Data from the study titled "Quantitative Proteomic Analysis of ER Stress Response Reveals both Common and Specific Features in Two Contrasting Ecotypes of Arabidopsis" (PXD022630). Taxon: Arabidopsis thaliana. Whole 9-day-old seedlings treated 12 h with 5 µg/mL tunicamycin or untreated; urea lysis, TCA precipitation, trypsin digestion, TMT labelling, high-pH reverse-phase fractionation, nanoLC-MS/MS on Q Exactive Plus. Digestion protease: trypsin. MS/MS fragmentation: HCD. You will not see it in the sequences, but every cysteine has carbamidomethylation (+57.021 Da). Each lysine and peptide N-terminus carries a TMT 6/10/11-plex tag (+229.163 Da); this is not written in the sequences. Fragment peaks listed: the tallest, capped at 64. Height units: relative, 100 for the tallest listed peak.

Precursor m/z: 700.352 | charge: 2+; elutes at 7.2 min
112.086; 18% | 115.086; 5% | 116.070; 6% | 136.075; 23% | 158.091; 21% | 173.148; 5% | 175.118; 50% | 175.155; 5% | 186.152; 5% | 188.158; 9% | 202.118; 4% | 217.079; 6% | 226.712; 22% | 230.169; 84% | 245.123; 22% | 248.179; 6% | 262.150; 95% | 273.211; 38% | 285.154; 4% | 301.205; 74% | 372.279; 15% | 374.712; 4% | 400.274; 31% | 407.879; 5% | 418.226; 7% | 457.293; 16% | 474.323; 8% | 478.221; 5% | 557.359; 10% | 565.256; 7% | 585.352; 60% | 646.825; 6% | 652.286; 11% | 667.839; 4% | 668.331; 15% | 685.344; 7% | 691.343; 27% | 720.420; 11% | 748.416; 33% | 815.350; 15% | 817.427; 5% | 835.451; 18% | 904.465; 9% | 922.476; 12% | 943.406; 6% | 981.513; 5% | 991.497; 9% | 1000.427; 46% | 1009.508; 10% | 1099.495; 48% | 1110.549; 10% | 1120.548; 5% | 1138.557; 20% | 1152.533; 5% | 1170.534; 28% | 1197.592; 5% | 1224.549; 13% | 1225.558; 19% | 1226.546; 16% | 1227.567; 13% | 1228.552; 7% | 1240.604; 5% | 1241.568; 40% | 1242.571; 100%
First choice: AVGQYSSSESR (99%)
Modified residues: only the fixed ones
Elemental formula: C55[13C]4H95N16[15N]O22
Bond coverage: 10 of 10
Peak identities: 112.086: immonium R-NH3 | 136.075: immonium Y | 158.091: y1-NH3 | 175.118: y1 | 217.079: internal SE | 230.169: cleaved tag | 245.123: y2-NH3 | 262.150: y2 | 273.211: a1 | 285.154: internal VGQ | 301.205: b1 | 372.279: a2 | 400.274: b2 | 457.293: b3 | 478.221: y4 | 557.359: a4 | 565.256: y5 | 585.352: b4 | 652.286: y6 | 691.343: p-H2O^2 | 720.420: a5 | 748.416: b5 | 815.350: y7 | 835.451: b6 | 904.465: b7-H2O | 922.476: b7 | 943.406: y8 | 981.513: a8 | 991.497: b8-H2O | 1000.427: y9 | 1009.508: b8 | 1099.495: y10 | 1110.549: a9 | 1120.548: b9-H2O | 1138.557: b9